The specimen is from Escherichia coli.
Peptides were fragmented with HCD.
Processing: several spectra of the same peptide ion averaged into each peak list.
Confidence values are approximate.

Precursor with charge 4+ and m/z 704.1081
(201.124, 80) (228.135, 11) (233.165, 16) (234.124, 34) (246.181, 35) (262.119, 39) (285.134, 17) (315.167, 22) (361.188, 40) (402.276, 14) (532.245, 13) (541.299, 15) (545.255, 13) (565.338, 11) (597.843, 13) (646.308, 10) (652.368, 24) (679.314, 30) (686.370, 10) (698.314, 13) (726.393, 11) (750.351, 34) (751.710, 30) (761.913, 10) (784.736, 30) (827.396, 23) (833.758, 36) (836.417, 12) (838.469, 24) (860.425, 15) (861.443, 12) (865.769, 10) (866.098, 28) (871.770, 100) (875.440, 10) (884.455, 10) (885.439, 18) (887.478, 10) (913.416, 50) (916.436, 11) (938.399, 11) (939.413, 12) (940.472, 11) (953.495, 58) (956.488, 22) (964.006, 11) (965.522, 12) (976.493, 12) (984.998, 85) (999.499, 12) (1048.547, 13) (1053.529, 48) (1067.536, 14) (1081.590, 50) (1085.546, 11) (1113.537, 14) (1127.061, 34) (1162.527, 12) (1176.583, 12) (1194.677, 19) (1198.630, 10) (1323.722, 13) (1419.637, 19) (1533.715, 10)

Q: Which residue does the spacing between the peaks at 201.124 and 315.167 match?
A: The interval measures 114.043 and matches asparagine (N), residue mass 114.043.

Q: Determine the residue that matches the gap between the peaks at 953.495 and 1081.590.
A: Taking the difference yields 128.095, in agreement with lysine (K), residue mass 128.095.

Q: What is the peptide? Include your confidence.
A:
1. SLNFVFHGGSGSTAQEIKDSVSYGVVK	99%

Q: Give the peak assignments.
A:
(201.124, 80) [b2+] (228.135, 11) [LN internal] (233.165, 16) [?] (234.124, 34) [NF-CO internal] (246.181, 35) [y2+] (262.119, 39) [NF internal] (285.134, 17) [FH internal] (315.167, 22) [b3+] (361.188, 40) [NFV internal] (402.276, 14) [y4+] (532.245, 13) [?] (541.299, 15) [y10++] (545.255, 13) [?] (565.338, 11) [y5+] (597.843, 13) [y11++] (646.308, 10) [b13++] (652.368, 24) [y6+] (679.314, 30) [?] (686.370, 10) [?] (698.314, 13) [?] (726.393, 11) [y13++] (750.351, 34) [?] (751.710, 30) [y22+++] (761.913, 10) [y14++] (784.736, 30) [y23+++] (827.396, 23) [?] (833.758, 36) [y24+++] (836.417, 12) [?] (838.469, 24) [y8+] (860.425, 15) [?] (861.443, 12) [?] (865.769, 10) [?] (866.098, 28) [?] (871.770, 100) [y25+++] (875.440, 10) [?] (884.455, 10) [y17++] (885.439, 18) [?] (887.478, 10) [?] (913.416, 50) [?] (916.436, 11) [?] (938.399, 11) [?] (939.413, 12) [?] (940.472, 11) [?] (953.495, 58) [y9+] (956.488, 22) [y19++] (964.006, 11) [?] (965.522, 12) [?] (976.493, 12) [y20-NH3++] (984.998, 85) [y20++] (999.499, 12) [?] (1048.547, 13) [?] (1053.529, 48) [y21++] (1067.536, 14) [?] (1081.590, 50) [y10+] (1085.546, 11) [?] (1113.537, 14) [?] (1127.061, 34) [y22++] (1162.527, 12) [?] (1176.583, 12) [?] (1194.677, 19) [y11+] (1198.630, 10) [?] (1323.722, 13) [y12+] (1419.637, 19) [?] (1533.715, 10) [?]

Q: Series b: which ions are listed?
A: b2, b3 and b13.

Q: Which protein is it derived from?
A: Fructose-bisphosphate aldolase class 2 (fbaA, P0AB71), residues 259 to 285.

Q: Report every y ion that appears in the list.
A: y2, y4, y5, y6, y8, y9, y10, y11, y12, y13, y14, y17, y19, y20, y21, y22, y23, y24 and y25.